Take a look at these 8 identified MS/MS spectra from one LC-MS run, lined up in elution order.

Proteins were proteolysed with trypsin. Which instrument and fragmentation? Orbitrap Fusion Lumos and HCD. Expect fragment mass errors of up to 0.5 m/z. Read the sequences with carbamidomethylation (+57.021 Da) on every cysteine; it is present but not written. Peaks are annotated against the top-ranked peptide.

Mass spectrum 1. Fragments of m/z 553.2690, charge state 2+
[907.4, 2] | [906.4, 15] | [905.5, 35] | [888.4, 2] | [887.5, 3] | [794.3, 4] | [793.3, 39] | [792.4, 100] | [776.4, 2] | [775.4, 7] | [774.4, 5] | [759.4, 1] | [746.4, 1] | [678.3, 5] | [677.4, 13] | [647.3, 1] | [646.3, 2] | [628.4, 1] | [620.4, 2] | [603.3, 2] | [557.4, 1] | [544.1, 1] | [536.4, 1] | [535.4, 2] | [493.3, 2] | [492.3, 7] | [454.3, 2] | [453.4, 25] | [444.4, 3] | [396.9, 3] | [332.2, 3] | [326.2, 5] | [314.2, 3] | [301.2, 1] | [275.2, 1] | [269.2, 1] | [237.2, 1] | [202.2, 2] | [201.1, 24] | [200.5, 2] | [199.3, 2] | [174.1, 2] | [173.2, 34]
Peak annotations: 275.2: y3+; 332.2: y4+; 492.3: y5+; 620.4: y6+; 677.4: y7+; 792.4: y8+; 396.9: y8++; 905.5: y9+; 453.4: y9++; 201.1: b2+; 774.4: b7+; 775.4: y8-NH3+; 887.5: y9-H2O+; 173.2: a2+; 493.3: y5+ isotope; 678.3: y7+ isotope; 776.4: y8-NH3+ isotope; 793.3: y8+ isotope; 906.4: y9+ isotope
Top candidate: SLLN(+0.98)GQCGGAK
Posterior probability: 0.90
Not ruled out: SLIN(+0.98)GQCGGAK, 0.05
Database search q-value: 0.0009

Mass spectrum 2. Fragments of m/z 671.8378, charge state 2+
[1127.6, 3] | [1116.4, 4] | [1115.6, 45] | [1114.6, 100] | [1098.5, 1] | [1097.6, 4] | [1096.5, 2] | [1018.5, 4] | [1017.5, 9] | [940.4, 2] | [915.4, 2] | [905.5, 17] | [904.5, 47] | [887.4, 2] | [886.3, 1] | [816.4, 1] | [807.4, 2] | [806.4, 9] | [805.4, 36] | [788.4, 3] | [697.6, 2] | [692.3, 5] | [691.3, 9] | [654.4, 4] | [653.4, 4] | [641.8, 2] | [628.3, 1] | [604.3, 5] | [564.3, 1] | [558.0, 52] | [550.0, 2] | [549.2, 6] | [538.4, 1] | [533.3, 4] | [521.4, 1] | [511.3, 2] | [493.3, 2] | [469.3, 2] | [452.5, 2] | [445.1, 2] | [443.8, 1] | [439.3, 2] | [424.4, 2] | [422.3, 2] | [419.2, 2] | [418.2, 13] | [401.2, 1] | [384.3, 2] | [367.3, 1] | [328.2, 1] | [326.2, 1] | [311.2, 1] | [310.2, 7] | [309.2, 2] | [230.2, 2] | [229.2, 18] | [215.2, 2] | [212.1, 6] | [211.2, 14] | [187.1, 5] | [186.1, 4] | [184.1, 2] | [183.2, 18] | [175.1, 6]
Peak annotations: 175.1: y1+; 418.2: y4+; 533.3: y5+; 604.3: y6+; 691.3: y7+; 805.4: y8+; 904.5: y9+; 1017.5: y10+; 1114.6: y11+; 558.0: y11++; 229.2: b2+; 788.4: y8-NH3+; 887.4: y9-NH3+; 1096.5: y11-H2O+; 1097.6: y11-NH3+; 211.2: b2-H2O+; 309.2: b3-NH3+; 419.2: y4+ isotope; 692.3: y7+ isotope; 806.4: y8+ isotope; 905.5: y9+ isotope; 1018.5: y10+ isotope; 1098.5: y11-NH3+ isotope; 1115.6: y11+ isotope
Top candidate: (+43.01)-GKPIVNSADAGDR
Posterior probability: 0.85
Not ruled out: none of these, 0.15
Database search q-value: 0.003

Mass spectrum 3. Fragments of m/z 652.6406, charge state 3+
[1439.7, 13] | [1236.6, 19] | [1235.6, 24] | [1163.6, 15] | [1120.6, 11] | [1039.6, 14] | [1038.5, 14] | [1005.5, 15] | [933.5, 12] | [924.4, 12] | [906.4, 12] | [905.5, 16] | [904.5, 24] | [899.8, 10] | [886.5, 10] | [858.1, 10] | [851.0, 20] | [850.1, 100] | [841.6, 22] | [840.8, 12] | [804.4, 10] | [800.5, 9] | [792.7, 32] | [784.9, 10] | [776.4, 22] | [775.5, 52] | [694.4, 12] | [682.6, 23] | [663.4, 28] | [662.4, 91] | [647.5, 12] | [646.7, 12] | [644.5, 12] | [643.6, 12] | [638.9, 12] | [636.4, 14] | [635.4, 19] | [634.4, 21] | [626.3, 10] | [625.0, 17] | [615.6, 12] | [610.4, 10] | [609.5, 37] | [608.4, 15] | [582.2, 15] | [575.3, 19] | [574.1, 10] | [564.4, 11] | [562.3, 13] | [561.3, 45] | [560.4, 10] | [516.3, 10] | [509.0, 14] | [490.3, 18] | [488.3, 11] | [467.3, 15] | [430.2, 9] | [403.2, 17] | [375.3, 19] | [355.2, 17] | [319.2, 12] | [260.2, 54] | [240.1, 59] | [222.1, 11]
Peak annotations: 260.2: y2+; 375.3: y3+; 490.3: y4+; 561.3: y5+; 662.4: y6+; 775.5: y7+; 904.5: y8+; 1005.5: y9+; 1120.6: y10+; 1235.6: y11+; 682.6: y12++; 792.7: y14++; 850.1: y15++; 430.2: b4+; 886.5: y8-H2O+; 240.1: b2-H2O+; 355.2: b3-H2O+; 575.3: b5-H2O+; 933.5: b8-H2O+; 467.3: b8-H2O++; 1163.6: b10-H2O+; 638.9: b11-H2O++; 646.7: p-H2O+++; 562.3: y5+ isotope; 663.4: y6+ isotope; 776.4: y7+ isotope; 1236.6: y11+ isotope
Top candidate: EKN(+0.98)GYKDDTELTADDLK
Posterior probability: 0.95
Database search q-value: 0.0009

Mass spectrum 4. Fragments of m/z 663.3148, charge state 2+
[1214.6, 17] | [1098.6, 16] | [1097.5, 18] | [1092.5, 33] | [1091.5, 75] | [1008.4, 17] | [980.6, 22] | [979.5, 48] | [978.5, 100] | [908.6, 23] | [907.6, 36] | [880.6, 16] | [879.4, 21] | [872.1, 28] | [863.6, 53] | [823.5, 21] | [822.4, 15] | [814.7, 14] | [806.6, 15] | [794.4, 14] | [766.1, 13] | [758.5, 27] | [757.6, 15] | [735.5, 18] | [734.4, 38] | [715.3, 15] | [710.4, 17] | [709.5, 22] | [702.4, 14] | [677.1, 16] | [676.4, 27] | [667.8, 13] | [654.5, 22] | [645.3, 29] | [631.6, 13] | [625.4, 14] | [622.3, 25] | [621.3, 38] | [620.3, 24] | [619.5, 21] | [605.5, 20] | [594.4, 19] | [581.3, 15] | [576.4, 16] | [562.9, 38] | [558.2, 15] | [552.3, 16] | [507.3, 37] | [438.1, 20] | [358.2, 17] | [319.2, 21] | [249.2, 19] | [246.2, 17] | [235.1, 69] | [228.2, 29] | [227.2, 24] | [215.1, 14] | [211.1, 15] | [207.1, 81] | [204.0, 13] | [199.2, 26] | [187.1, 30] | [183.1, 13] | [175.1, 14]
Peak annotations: 204.0: y2+; 319.2: y3+; 507.3: y5+; 621.3: y6+; 734.4: y7+; 863.6: y8+; 978.5: y9+; 1091.5: y10+; 235.1: b2+; 207.1: a2+; 654.5: p-H2O++; 735.5: y7+ isotope; 979.5: y9+ isotope; 1092.5: y10+ isotope
Top candidate: AYLDELNSTN(+0.98)GK
Posterior probability: 0.98
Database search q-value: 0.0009

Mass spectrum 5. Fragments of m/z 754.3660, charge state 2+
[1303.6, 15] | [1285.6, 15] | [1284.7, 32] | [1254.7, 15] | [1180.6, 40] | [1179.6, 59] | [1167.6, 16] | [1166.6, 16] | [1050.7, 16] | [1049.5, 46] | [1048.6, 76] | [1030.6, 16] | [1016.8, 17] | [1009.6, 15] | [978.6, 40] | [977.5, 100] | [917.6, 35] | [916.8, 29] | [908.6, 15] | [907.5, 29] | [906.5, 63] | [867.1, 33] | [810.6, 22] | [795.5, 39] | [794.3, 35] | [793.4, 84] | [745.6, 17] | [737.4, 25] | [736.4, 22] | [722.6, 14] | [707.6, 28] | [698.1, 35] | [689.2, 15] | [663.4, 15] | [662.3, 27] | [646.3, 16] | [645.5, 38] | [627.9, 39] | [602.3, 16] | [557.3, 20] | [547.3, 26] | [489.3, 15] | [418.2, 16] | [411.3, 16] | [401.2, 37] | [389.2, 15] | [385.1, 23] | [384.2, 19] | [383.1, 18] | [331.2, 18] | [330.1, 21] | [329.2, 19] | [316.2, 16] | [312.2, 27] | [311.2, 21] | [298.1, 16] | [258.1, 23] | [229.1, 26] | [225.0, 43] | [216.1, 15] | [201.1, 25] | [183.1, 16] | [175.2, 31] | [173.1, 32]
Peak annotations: 175.2: y1+; 418.2: y3+; 547.3: y4+; 662.3: y5+; 793.4: y6+; 906.5: y7+; 977.5: y8+; 489.3: y8++; 1048.6: y9+; 1179.6: y10+; 698.1: y12++; 201.1: b2+; 329.2: b3+; 602.3: b6+; 401.2: y3-NH3+; 1030.6: y9-H2O+; 183.1: b2-H2O+; 311.2: b3-H2O+; 312.2: b3-NH3+; 173.1: a2+; 745.6: p-H2O++; 663.4: y5+ isotope; 794.3: y6+ isotope; 907.5: y7+ isotope; 978.6: y8+ isotope; 1049.5: y9+ isotope; 1180.6: y10+ isotope
Top candidate: LSQMAAIMN(+0.98)EKDR
Posterior probability: 0.98
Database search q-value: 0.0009

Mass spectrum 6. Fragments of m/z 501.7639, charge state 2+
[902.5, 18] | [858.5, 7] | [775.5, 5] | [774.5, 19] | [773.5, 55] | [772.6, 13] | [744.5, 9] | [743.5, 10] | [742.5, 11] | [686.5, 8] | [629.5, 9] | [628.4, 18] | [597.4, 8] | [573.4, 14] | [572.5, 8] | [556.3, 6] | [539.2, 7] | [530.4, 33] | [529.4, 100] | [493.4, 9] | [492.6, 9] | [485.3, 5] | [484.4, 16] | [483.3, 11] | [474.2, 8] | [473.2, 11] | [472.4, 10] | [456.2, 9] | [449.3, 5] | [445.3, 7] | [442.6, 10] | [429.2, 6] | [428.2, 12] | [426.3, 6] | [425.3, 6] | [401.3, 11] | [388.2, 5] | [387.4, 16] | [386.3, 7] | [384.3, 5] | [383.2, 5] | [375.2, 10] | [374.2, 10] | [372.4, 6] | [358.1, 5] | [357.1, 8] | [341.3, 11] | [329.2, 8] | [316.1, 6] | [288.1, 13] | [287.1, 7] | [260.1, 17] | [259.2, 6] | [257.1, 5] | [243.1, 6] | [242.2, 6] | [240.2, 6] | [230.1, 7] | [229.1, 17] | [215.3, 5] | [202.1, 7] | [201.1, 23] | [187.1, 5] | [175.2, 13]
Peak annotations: 175.2: y1+; 288.1: y2+; 401.3: y3+; 472.4: y4+; 529.4: y5+; 628.4: y6+; 372.4: y7++; 858.5: y8+; 260.1: b3+; 375.2: b4+; 383.2: y3-H2O+; 242.2: b3-H2O+; 357.1: b4-H2O+; 456.2: b5-H2O+; 530.4: y5+ isotope; 629.5: y6+ isotope
Top candidate: SGDN(+0.98)VGALLR
Posterior probability: 0.98
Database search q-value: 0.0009

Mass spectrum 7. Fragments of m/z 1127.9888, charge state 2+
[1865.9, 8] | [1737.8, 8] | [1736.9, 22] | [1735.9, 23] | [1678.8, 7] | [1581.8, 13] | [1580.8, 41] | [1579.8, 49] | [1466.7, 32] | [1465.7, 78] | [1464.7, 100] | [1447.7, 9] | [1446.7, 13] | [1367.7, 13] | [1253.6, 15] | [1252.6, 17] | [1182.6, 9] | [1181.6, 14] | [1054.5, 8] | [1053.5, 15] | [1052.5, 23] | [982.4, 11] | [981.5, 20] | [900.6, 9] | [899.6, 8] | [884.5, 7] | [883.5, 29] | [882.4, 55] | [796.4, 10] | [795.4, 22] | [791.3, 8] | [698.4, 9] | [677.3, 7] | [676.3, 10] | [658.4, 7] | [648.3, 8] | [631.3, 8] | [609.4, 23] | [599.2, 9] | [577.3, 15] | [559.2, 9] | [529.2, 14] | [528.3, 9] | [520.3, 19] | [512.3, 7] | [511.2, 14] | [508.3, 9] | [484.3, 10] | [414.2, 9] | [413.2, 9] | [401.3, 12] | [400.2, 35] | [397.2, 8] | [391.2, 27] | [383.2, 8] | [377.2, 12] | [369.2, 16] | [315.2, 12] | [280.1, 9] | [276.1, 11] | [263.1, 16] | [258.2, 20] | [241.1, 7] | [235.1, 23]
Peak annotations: 276.1: y2+; 377.2: y3+; 508.3: y4+; 609.4: y5+; 795.4: y7+; 882.4: y8+; 981.5: y9+; 1052.5: y10+; 1181.6: y11+; 1252.6: y12+; 1367.7: y13+; 1464.7: y14+; 1579.8: y15+; 1678.8: y16+; 1735.9: y17+; 263.1: b2+; 391.2: b3+; 520.3: b4+; 577.3: b5+; 676.3: b6+; 791.3: b7+; 258.2: y2-H2O+; 1446.7: y14-H2O+; 559.2: b5-H2O+; 658.4: b6-H2O+; 235.1: a2+; 648.3: a6+; 796.4: y7+ isotope; 883.5: y8+ isotope; 982.4: y9+ isotope; 1053.5: y10+ isotope; 1182.6: y11+ isotope; 1253.6: y12+ isotope; 1447.7: y14-H2O+ isotope; 1465.7: y14+ isotope; 1580.8: y15+ isotope; 1736.9: y17+ isotope
Top candidate: N(+0.98)FQEGVDPDAEAVSGETMTEK
Posterior probability: 0.95
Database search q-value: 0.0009

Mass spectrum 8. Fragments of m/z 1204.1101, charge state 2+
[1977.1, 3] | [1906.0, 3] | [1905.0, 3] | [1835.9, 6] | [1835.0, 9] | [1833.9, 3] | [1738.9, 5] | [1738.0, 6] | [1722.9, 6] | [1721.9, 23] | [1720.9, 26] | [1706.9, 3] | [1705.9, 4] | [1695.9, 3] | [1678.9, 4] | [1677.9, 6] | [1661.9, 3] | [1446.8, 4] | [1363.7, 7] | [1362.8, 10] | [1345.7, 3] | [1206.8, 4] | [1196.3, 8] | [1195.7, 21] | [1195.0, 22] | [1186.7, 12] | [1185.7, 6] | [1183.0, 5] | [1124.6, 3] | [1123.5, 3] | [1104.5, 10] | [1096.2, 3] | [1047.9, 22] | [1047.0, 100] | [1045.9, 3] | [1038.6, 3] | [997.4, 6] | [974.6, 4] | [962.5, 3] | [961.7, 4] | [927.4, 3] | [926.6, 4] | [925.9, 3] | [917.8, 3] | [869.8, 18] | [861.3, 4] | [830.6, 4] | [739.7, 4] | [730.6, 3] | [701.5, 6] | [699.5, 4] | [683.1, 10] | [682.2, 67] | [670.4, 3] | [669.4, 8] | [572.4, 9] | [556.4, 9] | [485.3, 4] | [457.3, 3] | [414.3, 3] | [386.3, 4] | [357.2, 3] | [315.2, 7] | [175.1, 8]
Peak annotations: 175.1: y1+; 572.4: y6+; 701.5: y7+; 830.6: y8+; 1362.8: y12+; 682.2: y12++; 739.7: y13++; 1738.0: y15+; 869.8: y15++; 961.7: y17++; 1047.0: y19++; 1104.5: y20++; 315.2: b3+; 414.3: b4+; 485.3: b5+; 556.4: b6+; 669.4: b7+; 1705.9: b15+; 1835.0: b16+; 1906.0: b17+; 1977.1: b18+; 1345.7: y12-NH3+; 1720.9: y15-NH3+; 1833.9: y16-NH3+; 1905.0: y17-NH3+; 386.3: a4+; 457.3: a5+; 1677.9: a15+; 1195.0: p-H2O++; 670.4: b7+ isotope; 1363.7: y12+ isotope; 1706.9: b15+ isotope; 1721.9: y15-NH3+ isotope; 1738.9: y15+ isotope; 1835.9: b16+ isotope
Top candidate: AQDVAALPYDVYNREEAAIAAR via the M+1 peak
Posterior probability: 0.95
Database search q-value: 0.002